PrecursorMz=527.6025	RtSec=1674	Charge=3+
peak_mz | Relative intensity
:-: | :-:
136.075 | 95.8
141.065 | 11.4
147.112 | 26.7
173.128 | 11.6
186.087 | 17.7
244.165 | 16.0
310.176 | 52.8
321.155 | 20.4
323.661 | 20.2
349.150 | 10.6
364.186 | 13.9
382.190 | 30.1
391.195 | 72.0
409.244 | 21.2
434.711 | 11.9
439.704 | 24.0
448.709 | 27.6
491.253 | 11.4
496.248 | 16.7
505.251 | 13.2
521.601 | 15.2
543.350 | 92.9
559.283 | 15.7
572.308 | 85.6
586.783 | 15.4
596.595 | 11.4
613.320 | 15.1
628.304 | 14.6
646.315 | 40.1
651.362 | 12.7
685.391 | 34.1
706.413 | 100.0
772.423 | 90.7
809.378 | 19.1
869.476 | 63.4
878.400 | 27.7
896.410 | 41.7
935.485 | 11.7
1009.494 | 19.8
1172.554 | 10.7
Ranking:
1. SRK(+58.01)ESYSIYVYK - medium
Peak assignments:
y1: 147.112
y2: 310.176
y3: 409.244
y4: 572.308
y5: 685.391
y6: 772.423
y7: 935.485
b4: 559.283
b5: 646.315
b5++: 323.661
b6: 809.378
b7: 896.410
b7++: 448.709
b8: 1009.494
b8++: 505.251
b9: 1172.554
b9++: 586.783
b5-H2O: 628.304
b7-H2O: 878.400
b7-H2O++: 439.704
b8-H2O++: 496.248
prec-H2O+++: 521.601
int(YSI): 364.186
immonium Y: 136.075

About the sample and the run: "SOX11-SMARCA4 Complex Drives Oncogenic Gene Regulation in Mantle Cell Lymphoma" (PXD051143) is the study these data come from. The sample under study is from Homo sapiens. Recorded for this sample: strain: JVM2; material: nuclear protein extract; genotype: BioID2-SOX11 fusion; treatment: doxycycline 0.1 ug/mL and biotin 50 uM; time: 24 h; extract: streptavidin pull-down of biotinylated proteins. Digestion: trypsin. Instrument used: Orbitrap Fusion Lumos. Fragmentation used: HCD.